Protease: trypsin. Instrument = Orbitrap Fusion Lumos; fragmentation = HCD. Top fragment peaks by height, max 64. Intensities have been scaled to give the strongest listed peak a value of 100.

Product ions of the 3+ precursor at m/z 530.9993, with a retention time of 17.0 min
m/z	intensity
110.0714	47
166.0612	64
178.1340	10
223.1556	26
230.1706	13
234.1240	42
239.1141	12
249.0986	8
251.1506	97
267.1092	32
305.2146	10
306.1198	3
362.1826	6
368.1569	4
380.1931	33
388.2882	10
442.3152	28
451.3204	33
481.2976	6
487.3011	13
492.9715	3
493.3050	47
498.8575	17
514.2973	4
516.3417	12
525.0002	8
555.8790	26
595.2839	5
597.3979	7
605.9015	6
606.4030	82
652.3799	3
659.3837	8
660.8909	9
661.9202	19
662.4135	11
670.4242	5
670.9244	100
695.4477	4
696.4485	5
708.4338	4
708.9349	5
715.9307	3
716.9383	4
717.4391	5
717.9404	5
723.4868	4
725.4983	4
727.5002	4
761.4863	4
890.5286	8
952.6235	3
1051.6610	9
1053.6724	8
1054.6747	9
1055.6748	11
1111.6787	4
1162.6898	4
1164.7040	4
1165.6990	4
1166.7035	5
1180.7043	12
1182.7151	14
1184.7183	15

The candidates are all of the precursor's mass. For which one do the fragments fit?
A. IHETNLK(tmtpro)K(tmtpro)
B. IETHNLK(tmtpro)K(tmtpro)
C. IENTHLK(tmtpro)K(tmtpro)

Candidate A.

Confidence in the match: confident
Peak annotations:
451.3204 y1
442.3152 y2^2
498.8575 y3^2
555.8790 y4^2
606.4030 y5^2
670.9244 y6^2
493.3050 y7^3
251.1506 b2
380.1931 b3
595.2839 b5
597.3979 y5-18^2
661.9202 y6-18^2
662.4135 y6-17^2
362.1826 b3-18
223.1556 a2
525.0002 precursor-18^3
239.1141 internal HE-28
249.0986 internal HE-18
267.1092 internal HE
368.1569 internal HET
761.4863 internal TNLK(tmtpro)
110.0714 immonium H
305.2146 cleaved tag